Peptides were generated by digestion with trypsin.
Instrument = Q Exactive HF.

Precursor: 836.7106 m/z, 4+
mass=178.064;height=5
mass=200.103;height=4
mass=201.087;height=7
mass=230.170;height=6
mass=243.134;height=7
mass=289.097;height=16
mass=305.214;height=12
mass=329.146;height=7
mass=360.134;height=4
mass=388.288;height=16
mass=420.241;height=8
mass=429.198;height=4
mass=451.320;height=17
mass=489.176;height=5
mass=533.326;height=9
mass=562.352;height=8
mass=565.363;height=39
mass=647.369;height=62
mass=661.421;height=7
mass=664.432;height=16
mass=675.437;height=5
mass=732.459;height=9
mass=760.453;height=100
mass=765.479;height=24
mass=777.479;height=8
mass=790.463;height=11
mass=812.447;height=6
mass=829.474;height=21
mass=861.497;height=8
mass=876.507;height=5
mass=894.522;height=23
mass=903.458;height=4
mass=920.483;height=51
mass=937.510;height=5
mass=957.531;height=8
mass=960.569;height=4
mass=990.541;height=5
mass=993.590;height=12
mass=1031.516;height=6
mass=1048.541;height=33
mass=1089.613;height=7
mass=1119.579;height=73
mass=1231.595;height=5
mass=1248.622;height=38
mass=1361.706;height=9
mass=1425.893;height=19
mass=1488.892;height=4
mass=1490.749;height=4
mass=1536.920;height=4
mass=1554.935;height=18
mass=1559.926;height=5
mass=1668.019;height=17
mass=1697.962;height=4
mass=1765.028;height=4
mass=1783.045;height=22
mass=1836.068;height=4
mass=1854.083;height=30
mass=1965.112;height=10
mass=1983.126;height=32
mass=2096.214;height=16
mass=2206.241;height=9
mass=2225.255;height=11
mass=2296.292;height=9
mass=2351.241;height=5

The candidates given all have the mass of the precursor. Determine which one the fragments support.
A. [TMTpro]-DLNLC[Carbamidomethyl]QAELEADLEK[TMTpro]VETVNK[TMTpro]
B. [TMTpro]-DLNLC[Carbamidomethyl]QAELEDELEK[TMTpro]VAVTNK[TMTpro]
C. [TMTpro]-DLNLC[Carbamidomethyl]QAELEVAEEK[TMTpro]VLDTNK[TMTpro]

Answer: A
b and y ions that find a matching peak: 26 for A, 18 for B and 22 for C.

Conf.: 0.99
Peak annotations:
200.103: int QA
201.087: int AE
243.134: int EL
289.097: int C[Carbamidomethyl]Q
305.214: tag ion
329.146: int QAE
360.134: int C[Carbamidomethyl]QA
420.241: b1
429.198: int LEAD
451.320: y1
489.176: int C[Carbamidomethyl]QAE
533.326: b2
562.352: int EK[TMTpro]
565.363: y2
647.369: b3
661.421: int EK[TMTpro]V
664.432: y3
675.437: int LEK[TMTpro]
732.459: a4
760.453: b4
765.479: y4
790.463: int DLEK[TMTpro]
876.507: y5-H2O
894.522: y5
903.458: b5-NH3
920.483: b5
993.590: y6
1031.516: b6-NH3
1048.541: b6
1119.579: b7
1231.595: b8-NH3
1248.622: b8
1361.706: b9
1425.893: y7
1490.749: b10
1536.920: y8-H2O
1554.935: y8
1668.019: y9
1765.028: y10-H2O
1783.045: y10
1836.068: y11-H2O
1854.083: y11
1965.112: y12-H2O
1983.126: y12
2096.214: y13
2225.255: y14
2296.292: y15
2351.241: b15